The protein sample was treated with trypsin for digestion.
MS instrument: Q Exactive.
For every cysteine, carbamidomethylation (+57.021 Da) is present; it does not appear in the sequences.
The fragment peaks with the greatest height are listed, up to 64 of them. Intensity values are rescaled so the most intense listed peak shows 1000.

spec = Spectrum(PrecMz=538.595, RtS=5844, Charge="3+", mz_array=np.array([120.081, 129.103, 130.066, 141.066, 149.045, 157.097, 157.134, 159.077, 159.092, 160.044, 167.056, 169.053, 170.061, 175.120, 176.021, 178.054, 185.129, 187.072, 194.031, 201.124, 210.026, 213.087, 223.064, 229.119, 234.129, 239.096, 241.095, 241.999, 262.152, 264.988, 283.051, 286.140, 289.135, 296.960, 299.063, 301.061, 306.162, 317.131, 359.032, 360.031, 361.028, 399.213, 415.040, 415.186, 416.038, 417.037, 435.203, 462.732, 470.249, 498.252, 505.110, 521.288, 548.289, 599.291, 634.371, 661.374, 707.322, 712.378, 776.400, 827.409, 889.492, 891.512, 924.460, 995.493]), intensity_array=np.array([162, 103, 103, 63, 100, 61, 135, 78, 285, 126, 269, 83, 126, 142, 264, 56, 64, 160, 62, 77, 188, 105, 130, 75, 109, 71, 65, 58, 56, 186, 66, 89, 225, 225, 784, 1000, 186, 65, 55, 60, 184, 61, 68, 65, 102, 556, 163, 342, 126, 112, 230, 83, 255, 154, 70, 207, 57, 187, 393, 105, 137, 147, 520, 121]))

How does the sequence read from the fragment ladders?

The precursor, m/z 538.595 with charge state 3+, has neutral mass 1612.763 Da.

y series, C-terminal residue first, counted from water plus a proton (19.018):
y1 175.120: +156.102 = R
y2 262.152: +87.032 = S
y3 399.213: +137.061 = H
y4 470.249: +71.036 = A
y5 599.291: +129.042 = E
y6 712.378: +113.087 = L/I
y7 827.409: +115.031 = D
y8 924.460: +97.051 = P
y9 995.493: +71.033 = A
From the final y ion to the full peptide (MH+): 618.28 = residues left unassigned

Combined: [618.28]APDLEAHSR. These steps give only the mass of each gap. Read L as L or I.

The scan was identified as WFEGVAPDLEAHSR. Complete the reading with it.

618.28 Da is WFEGV, whose residues add up to 618.280.
The peptide's calculated mass is 1612.763 Da.

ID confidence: near certain
Fragment annotation: 175.120 -> y1 | 262.152 -> y2 | 399.213 -> y3 | 470.249 -> y4 | 599.291 -> y5 | 712.378 -> y6 | 827.409 -> y7 | 924.460 -> y8 | 462.732 -> y8²⁺ | 995.493 -> y9 | 498.252 -> y9²⁺ | 306.162 -> a2 | 435.203 -> a3 | 286.140 -> int EGV | 120.081 -> imm(F) | 159.092 -> imm(W)